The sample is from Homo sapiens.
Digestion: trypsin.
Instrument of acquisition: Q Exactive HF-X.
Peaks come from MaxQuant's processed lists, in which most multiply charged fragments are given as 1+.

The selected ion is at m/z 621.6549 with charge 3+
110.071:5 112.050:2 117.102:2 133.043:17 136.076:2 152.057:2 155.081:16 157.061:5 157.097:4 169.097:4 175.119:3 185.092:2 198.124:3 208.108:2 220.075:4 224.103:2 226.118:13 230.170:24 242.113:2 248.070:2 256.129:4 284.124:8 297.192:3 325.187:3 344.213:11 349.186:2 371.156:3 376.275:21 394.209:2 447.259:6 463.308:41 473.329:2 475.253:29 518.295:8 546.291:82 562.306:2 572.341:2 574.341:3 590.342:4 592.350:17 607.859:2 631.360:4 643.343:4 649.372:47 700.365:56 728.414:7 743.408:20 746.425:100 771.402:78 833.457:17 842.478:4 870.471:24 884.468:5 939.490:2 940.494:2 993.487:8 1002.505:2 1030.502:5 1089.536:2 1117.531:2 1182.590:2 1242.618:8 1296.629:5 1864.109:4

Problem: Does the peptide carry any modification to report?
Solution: Yes, as follows: a TMT 6/10/11-plex tag on the N-terminus, carbamidomethylation on C8 and a TMT 6/10/11-plex tag on K14.

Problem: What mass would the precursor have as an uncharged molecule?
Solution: Subtract 1.00728 from the m/z and multiply the result by 3: 1861.943 Da.

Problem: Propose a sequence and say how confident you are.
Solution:
1. [TMT6plex]-NMAPGAVC[Carbamidomethyl]SPGESK[TMT6plex] | 0.99

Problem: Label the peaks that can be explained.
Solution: {"y_5": 746.425, "b_3": 546.291, "b_6": 771.402, "b_5": 700.365, "y_4": 649.372, "y_2": 463.308, "b_2": 475.253, "b_7": 870.471, "cleaved tag": 230.170, "y_1": 376.275, "a_6": 743.408, "y_6": 833.457, "y_3": 592.350, "immonium C(cam)": 133.043, "internal PG": 155.081, "internal APG": 226.118, "b_1": 344.213, "a_3": 518.295, "internal PGE": 284.124, "y_7": 993.487, "y_5-H2O": 728.414, "a_2": 447.259, "b_8": 1030.502, "internal SP-CO": 157.097, "internal C[Carbamidomethyl]S-CO": 220.075, "internal AP": 169.097, "y_4-H2O": 631.360, "a_7": 842.478, "b_4": 643.343, "y_4 2+": 325.187, "internal SPGE": 371.156, "y_3-H2O": 574.341, "internal C[Carbamidomethyl]S": 248.070, "internal SPG": 242.113, "a_8": 1002.505, "b_9": 1117.531, "a_9": 1089.536, "internal SP": 185.092, "internal SPG-H2O": 224.103}

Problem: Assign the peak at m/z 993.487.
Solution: m/z 993.487 = y_7; the last 7 residues (CSPGESK), charge 1+.